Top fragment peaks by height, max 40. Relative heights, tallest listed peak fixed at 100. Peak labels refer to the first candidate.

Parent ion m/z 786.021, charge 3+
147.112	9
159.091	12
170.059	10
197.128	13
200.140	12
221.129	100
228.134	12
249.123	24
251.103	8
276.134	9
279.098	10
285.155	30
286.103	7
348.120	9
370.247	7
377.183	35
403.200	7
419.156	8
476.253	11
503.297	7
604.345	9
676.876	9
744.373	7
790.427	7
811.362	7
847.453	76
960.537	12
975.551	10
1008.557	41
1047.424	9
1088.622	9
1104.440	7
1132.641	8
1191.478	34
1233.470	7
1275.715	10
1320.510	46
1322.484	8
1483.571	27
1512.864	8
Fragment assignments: 147.11 [y_1+ +K]; 1047.42 [y_6+]; 1104.44 [y_7+ +G]; 1233.47 [y_8+ +E]; 1320.51 [y_9+ +S]; 1483.57 [y_10+ +Y]; 249.12 [b_2+ +TF]; 377.18 [b_3+ +Q]; 476.25 [b_4+ +V]; 221.13 [a_2+]; 285.16 [int(LGN)]
Top candidate: TFQVLGNLYSEGDC[+305.0682]TYLK
How sure: 35%
Close rivals: something unlisted (confidence 65%)
Precursor neutral mass: 2355.041 Da

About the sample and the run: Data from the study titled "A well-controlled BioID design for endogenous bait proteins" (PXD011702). The sample derives from Homo sapiens. Recorded for this sample: strain: HCT116; material: cells; treatment: doxorubicin and biotin; dose: doxorubicin 1 µM; biotin 50 µM; time: 24 h; medium: McCoy's 5A with dialyzed FBS; extract: streptavidin enrichment of biotinylated proteins. The enzyme used for digestion was trypsin. Instrument: Q Exactive. Fragments with a clear isotope pattern were recalculated as singly charged ions.